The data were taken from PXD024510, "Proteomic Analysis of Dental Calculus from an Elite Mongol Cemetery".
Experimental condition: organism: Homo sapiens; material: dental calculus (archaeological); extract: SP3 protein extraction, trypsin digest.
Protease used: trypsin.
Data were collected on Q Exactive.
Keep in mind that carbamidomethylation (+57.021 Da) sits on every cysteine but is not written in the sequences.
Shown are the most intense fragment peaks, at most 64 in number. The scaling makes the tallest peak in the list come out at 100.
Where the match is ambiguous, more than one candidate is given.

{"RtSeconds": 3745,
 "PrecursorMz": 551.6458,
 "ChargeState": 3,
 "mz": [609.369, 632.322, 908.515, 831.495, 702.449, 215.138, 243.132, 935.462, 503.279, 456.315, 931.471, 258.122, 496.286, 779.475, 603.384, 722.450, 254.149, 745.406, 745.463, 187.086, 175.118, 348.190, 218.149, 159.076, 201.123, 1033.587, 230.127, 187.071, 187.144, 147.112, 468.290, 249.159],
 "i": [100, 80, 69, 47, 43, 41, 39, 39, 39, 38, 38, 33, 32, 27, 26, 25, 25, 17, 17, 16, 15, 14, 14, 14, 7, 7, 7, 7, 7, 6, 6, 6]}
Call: LRPELLGEIQ(+0.98)ADVAK, high
Mass error: +0.7 ppm
Bonds covered: 9 of 14
Order not shown by the fragments: L1-E4, A11-V13
Identified fragments: y1 = 147.112 | internal GE-28 = 159.076 | b3-18^2 = 175.118 | internal GE = 187.071 | y2-17 = 201.123 | internal EL-28 = 215.138 | y2 = 218.149 | internal EL = 243.132 | a4 = 468.290 | b4 = 496.286 | y5 = 503.279 | b5 = 609.369 | y6 = 632.322 | b6 = 722.450 | y7 = 745.406 | b7 = 779.475 | b8 = 908.515 | y9 = 931.471